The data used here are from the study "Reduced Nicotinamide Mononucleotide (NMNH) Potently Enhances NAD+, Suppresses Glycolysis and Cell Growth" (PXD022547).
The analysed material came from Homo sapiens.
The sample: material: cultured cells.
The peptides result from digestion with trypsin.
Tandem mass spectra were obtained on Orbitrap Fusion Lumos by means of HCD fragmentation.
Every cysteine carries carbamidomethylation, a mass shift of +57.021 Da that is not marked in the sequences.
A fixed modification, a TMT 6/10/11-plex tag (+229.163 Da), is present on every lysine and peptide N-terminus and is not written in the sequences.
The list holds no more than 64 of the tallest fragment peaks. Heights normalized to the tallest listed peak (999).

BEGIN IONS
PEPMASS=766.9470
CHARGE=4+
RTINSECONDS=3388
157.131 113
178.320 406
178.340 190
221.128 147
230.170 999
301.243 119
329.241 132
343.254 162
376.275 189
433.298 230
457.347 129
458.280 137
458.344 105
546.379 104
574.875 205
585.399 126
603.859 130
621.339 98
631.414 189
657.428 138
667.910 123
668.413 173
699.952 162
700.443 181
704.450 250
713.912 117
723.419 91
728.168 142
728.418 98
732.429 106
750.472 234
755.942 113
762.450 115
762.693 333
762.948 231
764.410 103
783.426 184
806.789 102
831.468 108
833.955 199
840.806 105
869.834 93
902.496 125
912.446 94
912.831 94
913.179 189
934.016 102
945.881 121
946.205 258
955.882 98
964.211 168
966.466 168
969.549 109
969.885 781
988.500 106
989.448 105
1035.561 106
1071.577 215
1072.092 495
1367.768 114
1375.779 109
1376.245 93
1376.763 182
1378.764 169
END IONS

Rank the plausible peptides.
VEYSEEELKTHISKGTLGK (confidence 99%)

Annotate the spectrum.
whole tag at 230.170; p-NH3⁴⁺ at 762.693; y5 at 704.450; y10²⁺ at 750.472; p-NH3⁴⁺ 13C at 762.948; y2 at 433.298; y7²⁺ at 574.875; b10²⁺ at 833.955; y8²⁺ at 631.414; y1 at 376.275; b9²⁺ at 783.426; y13³⁺ at 700.443; b6 at 966.466; y9²⁺ at 699.952; y12³⁺ at 657.428; b2 at 458.280; b1 at 329.241; b11²⁺ at 902.496; a1 at 301.243; p-H2O⁴⁺ at 762.450; y3 at 546.379; b15³⁺ at 806.789; b3 at 621.339; y17³⁺ at 869.834